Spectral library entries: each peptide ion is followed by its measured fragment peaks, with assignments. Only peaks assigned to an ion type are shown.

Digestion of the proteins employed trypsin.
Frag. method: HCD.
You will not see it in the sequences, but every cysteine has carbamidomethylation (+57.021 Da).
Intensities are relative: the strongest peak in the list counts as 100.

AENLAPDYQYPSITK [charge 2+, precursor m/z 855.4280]
129.102 <11> [y1-18]; 147.113 <8> [y1]; 200.138 <9> [NL-28 internal]; 201.087 <12> [b2]; 228.134 <13> [NL internal]; 244.092 <6> [EN internal]; 299.171 <22> [NLA internal]; 315.130 <33> [b3]
389.182 <11> [QYP internal]; 400.219 <14> [a4]; 428.214 <16> [b4]; 471.255 <8> [a5]; 499.252 <9> [b5]; 504.206 <7> [PDYQ internal]; 545.330 <39> [y5]; 667.270 <9> [PDYQY internal]
708.396 <13> [y6]; 999.519 <12> [y8]; 1211.595 <100> [y10]; 1282.630 <19> [y11]
Match confidence: very strong, 99%